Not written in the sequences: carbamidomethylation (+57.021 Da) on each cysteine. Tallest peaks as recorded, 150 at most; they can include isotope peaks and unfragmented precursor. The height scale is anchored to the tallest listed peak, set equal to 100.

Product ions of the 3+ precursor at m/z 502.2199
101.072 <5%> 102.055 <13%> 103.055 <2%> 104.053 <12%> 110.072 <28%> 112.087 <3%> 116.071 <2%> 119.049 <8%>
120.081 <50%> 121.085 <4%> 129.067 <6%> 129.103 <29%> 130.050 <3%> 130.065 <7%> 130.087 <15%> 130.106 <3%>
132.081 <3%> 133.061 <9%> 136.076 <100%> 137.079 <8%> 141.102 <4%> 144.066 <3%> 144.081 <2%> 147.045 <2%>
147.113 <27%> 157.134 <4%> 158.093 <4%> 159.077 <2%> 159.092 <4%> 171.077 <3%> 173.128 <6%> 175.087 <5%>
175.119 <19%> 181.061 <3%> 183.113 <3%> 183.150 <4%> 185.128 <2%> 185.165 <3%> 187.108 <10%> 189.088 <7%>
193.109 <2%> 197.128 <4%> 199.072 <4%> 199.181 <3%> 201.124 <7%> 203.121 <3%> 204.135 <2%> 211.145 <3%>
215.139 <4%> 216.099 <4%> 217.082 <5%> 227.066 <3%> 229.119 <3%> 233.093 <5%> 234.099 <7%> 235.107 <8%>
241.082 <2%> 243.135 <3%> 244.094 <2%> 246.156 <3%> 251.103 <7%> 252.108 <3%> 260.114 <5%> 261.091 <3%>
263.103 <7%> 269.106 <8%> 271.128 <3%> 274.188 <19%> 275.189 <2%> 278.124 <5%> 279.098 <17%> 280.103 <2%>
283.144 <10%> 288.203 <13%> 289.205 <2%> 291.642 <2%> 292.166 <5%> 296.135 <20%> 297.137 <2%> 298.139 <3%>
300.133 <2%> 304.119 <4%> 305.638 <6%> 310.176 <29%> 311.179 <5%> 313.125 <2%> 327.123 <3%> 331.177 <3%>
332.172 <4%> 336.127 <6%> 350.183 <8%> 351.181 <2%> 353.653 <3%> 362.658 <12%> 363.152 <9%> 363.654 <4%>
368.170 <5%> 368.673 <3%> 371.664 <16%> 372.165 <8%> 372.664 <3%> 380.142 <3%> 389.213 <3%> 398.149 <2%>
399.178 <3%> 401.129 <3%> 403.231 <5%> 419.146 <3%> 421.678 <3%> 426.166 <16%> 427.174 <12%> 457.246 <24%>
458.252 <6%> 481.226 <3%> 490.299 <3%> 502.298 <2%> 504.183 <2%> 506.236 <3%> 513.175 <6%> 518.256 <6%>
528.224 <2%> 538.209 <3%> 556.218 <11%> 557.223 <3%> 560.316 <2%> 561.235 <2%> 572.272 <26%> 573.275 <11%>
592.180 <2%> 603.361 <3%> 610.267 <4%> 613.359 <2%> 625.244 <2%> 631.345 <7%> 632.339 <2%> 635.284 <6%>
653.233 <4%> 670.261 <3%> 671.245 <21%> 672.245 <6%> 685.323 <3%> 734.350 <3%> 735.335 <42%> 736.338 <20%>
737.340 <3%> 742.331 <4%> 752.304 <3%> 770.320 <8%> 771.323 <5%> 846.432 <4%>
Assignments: immonium E = 102.055; immonium M = 104.053; immonium H = 110.072; immonium F = 120.081; immonium F+i = 121.085; y1-H2O = 129.103; y1-NH3 = 130.087; immonium Y = 136.076; immonium Y+i = 137.079; y1 = 147.113; b2 = 159.077; int DF-CO = 235.107; int YD-CO = 251.103; int ME = 261.091; int DF = 263.103; int HM = 269.106; b3-H2O = 278.124; int YD = 279.098; int YD+i = 280.103; y2-H2O = 292.166; b3 = 296.135; b3+i = 297.137; y2 = 310.176; y2+i = 311.179; b6-H2O^2 = 327.123; b6^2 = 336.127; y5^2 = 368.170; y5^2+i = 368.673; int HME = 398.149; int YDF = 426.166; y3 = 457.246; y3+i = 458.252; int HMEN(deam) = 513.175; a5 = 528.224; b5-H2O = 538.209; b5 = 556.218; b5+i = 557.223; y4 = 572.272; y4+i = 573.275; b6-H2O = 653.233; b6 = 671.245; b6+i = 672.245; y5 = 735.335; y5+i = 736.338; y5+2i = 737.340; b7-H2O = 752.304; b7 = 770.320; b7+i = 771.323
Assignment: GTHMEN(deam)VYDFYK
Probability: 0.99
Backbone bonds with an ion: 9 of 11; Protein match: Hydroxymethylglutaryl-CoA synthase, mitochondrial (HMGCS2, P54868); Protein positions: 232-243; Residues the ladder does not order: G1-T2, M4-E5

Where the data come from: In terms of species, the sample is from Homo sapiens. Sample details: method: Q Exactive, LC-MS/MS. The enzyme used for digestion was trypsin. Ion dissociation was performed by HCD.